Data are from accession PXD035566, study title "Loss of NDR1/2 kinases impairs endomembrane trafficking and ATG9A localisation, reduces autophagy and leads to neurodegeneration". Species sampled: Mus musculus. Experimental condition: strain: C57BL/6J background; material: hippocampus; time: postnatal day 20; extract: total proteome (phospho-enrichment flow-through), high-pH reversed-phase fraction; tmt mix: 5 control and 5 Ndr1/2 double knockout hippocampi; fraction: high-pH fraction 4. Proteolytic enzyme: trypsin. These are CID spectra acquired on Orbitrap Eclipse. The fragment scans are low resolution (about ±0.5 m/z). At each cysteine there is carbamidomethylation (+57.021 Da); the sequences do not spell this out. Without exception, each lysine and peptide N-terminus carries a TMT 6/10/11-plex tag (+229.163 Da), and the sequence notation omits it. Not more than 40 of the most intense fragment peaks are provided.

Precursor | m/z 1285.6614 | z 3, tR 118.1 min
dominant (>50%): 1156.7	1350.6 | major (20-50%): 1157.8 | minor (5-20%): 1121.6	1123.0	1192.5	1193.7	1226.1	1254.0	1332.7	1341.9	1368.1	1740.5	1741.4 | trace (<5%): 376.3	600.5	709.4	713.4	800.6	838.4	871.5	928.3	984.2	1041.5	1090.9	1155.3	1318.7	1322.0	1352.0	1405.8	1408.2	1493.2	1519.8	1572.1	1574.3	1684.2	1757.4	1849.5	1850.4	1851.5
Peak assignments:
1350.6 → y25++
1156.7 → b9
1157.8 → b9 iso1
1121.6 → y8
1368.1 → b26++
1341.9 → y25-NH3++
1740.5 → b33++
1254.0 → b23++
1226.1 → b22++
1572.1 → y30++
713.4 → b4
600.5 → b3
376.3 → y1
709.4 → y4
871.5 → b6
800.6 → b5
984.2 → b17++
1041.5 → b8
1405.8 → y12
1519.8 → y13
1322.0 → y24++
838.4 → y5
Peptide matches: {"LEQLSAGLDGPPRGCGEVNGVNGGVAPSVEAFDK": "99%"}
Chemical formula: C160[13C]8H270N44[15N]2O55S
Calculated mass: 3853.9674 Da
Bonds covered: 15 of 33
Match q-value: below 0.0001
From protein: Adenylyl cyclase-associated protein 2 (Cap2, Q9CYT6)
Protein positions: 18-51
Precursor neutral mass: 3853.962 Da